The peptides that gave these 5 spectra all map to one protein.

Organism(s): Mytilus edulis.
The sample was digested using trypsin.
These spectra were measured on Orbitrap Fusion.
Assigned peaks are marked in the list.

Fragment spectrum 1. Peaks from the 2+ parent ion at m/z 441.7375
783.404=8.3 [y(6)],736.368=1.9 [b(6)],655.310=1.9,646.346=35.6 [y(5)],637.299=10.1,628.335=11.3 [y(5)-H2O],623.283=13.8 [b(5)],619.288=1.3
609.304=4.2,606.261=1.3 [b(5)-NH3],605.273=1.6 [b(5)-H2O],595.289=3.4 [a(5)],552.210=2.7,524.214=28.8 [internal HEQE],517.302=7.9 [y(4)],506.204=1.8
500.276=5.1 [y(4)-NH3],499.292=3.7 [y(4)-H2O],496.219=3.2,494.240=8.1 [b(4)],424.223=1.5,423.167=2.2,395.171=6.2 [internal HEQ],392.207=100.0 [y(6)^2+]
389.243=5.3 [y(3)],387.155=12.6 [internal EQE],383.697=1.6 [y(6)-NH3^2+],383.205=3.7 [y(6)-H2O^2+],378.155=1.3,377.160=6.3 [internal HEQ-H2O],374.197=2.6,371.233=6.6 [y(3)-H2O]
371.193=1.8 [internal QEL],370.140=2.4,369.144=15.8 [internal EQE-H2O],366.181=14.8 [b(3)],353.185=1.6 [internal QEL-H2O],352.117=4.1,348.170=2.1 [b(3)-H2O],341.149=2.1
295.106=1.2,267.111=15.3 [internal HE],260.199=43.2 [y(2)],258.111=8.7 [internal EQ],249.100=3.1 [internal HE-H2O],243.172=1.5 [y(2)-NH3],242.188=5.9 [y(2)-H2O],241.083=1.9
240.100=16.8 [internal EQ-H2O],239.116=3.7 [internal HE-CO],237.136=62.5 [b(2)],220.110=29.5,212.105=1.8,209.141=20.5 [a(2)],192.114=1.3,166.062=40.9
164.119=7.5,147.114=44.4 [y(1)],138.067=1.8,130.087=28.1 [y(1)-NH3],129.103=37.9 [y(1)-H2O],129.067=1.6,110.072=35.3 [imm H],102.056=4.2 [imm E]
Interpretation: VHEQELK
Posterior probability: 99%

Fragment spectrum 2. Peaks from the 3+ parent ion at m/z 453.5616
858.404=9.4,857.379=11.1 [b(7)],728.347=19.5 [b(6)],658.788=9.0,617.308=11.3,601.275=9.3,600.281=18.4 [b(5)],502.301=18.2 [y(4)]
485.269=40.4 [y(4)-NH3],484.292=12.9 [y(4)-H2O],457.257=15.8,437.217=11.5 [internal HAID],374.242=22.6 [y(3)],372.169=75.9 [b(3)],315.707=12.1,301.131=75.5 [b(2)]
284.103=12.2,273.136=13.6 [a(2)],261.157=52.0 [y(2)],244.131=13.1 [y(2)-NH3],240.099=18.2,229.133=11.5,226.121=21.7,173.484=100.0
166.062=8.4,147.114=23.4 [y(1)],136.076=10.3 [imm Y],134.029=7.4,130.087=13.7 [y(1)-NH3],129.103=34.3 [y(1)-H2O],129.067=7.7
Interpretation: YHAIDQEQINK
Posterior probability: 99%

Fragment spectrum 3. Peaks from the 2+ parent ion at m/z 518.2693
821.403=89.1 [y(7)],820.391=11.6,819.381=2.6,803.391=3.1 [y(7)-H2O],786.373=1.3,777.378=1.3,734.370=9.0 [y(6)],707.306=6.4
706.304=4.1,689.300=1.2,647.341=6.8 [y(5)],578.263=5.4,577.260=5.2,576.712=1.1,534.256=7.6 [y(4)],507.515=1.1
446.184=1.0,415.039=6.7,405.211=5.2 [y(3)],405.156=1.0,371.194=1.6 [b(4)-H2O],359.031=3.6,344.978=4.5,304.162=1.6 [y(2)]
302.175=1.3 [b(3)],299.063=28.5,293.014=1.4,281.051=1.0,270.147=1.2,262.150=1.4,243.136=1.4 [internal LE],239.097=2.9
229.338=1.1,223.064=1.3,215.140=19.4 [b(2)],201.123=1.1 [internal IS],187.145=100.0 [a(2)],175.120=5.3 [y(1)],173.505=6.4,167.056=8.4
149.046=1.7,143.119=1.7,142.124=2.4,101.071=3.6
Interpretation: TISSLETER
Posterior probability: 99%

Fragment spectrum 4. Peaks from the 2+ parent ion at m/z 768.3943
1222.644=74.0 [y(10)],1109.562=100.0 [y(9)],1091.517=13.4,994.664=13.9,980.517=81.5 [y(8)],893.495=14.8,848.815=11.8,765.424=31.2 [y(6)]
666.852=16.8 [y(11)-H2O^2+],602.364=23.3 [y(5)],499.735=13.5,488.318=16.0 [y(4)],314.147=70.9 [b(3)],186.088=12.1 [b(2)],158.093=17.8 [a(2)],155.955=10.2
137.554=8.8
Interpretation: NAQLESQYNSLLR
Posterior probability: 99%

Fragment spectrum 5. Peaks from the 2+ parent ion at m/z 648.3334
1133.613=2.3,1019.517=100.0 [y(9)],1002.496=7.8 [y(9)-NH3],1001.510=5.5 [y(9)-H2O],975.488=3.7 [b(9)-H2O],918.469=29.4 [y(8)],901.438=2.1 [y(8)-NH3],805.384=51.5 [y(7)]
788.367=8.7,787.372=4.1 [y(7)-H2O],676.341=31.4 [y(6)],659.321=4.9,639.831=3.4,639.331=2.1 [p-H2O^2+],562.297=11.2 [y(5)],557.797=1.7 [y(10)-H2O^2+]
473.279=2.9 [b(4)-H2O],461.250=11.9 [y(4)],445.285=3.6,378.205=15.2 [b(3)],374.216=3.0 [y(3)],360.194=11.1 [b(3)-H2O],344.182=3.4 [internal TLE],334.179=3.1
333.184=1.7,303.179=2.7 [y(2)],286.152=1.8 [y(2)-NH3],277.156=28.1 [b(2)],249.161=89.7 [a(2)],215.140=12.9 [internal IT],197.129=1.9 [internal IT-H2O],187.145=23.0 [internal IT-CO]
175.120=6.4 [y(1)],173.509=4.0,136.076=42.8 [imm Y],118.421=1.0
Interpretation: YITLENTSAQR
Posterior probability: 99%

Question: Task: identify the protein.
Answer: Uncharacterized protein (MEDL_48358, A0A8S3TQ41).

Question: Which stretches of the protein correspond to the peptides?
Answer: YHAIDQEQINK (202-212), TISSLETER (230-238), VHEQELK (286-292), NAQLESQYNSLLR (386-398), YITLENTSAQR (1223-1233).

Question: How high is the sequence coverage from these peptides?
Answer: In residues: 51 of 1320, or 4%.